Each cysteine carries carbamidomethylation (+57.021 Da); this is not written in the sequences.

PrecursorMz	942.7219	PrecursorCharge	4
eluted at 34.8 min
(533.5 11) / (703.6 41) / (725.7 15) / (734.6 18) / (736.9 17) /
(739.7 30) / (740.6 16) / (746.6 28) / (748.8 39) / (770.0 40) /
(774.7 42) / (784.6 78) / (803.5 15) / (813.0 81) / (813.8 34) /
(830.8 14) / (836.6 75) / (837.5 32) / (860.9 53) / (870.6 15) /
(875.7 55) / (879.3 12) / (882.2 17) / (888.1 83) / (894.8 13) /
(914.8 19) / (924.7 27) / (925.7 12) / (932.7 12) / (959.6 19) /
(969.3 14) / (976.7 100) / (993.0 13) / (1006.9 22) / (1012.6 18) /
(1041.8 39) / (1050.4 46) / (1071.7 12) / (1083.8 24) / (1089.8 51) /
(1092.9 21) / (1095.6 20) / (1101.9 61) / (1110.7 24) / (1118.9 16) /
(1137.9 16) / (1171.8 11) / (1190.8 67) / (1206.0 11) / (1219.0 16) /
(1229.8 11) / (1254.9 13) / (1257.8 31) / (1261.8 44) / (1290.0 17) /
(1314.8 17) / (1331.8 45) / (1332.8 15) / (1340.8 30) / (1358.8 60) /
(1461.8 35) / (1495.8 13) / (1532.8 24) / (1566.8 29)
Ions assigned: 533.5: y4, 703.6: y6, 774.7: y7, 875.7: y8, 976.7: y9, 1089.8: y10, 1190.8: y11, 1261.8: y12, 1461.8: y14, 1532.8: y15, 879.3: y17++, 1101.9: y21++, 1206.0: y23++, 924.7: b8, 1110.7: b9, 1257.8: b10, 1358.8: b11, 1495.8: b12, 748.8: b12++, 1566.8: b13, 1006.9: b17++, 1050.4: b18++, 1118.9: b19++, 770.0: b20+++, 1219.0: b21++, 813.0: b21+++, 836.6: b22+++, 1290.0: b23++, 1071.7: y10-H2O, 1314.8: y13-H2O, 1229.8: a10, 1092.9: y21-H2O++ or b9-H2O, 925.7: b8 isotope
Peptide call: EQVVRPTNWFTHAPQGYSHAEAATLTTAGLTAWR [99%]
Modified residues: none | Chemical formula: C169H251N49O50 | Calculated mass: 3766.8604 Da | Mass error: -0.5 ppm | Intensity explained: 60% | Bond coverage: 19 of 33 | Neutral mass: 3766.858 Da | Order not shown by the fragments: E1-N8, P14-Y17, G29-L30, T31-R34

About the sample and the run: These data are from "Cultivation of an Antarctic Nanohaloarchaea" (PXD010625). Recorded for this sample: run type: fraction series; organism: Candidatus Nanohaloarchaeum antarcticus with Halorubrum lacusprofundi (enrichment co-culture); material: cells (whole cell protein extract); extract: SDS-PAGE gel slice, in-gel trypsin digest; fraction: gel slice below 52 kDa. The protein sample was treated with trypsin for digestion. Measurements were performed with Orbitrap Fusion Lumos as the instrument. MS2 resolution: low (0.5 m/z tolerance).